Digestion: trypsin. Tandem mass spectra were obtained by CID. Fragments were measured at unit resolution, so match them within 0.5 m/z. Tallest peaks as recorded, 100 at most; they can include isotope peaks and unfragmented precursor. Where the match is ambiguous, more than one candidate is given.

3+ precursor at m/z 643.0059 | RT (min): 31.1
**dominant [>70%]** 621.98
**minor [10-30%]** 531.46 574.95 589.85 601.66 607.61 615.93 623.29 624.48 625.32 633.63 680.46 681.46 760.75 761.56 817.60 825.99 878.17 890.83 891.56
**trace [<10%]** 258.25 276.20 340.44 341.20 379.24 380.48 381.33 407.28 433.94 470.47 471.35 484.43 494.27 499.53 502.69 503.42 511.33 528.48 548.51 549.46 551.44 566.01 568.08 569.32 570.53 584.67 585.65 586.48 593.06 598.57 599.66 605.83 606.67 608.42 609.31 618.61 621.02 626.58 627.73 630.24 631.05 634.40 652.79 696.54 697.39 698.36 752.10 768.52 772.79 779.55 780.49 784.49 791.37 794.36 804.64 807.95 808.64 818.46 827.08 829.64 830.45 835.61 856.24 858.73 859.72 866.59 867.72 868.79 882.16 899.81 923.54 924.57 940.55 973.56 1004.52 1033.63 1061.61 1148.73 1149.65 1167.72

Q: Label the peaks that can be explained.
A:
407.28 y3
623.29 y5
1004.52 y8
1061.61 y9
531.46 y9 2+
1148.73 y10
574.95 y10 2+
624.48 y11 2+
341.20 b3
551.44 b5
680.46 b6
779.55 b7
866.59 b8
923.54 b9
1167.72 b11
817.60 b15 2+
890.83 b16 2+
760.75 b14 2+ or y6
681.46 b6 M+1
780.49 b7 M+1
924.57 b9 M+1

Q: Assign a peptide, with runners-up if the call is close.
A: {"RAIPLEVSGPFHSELM[+15.9949]K": "99%"}

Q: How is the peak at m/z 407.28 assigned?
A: mz=407.28; ion=y3; description=the last 3 residues (LMK), charge 1+

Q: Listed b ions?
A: b3, b5, b6, b7, b8, b9, b11, b15 and b16.

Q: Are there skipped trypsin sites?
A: Cleavage was missed after R1, for a total of 1.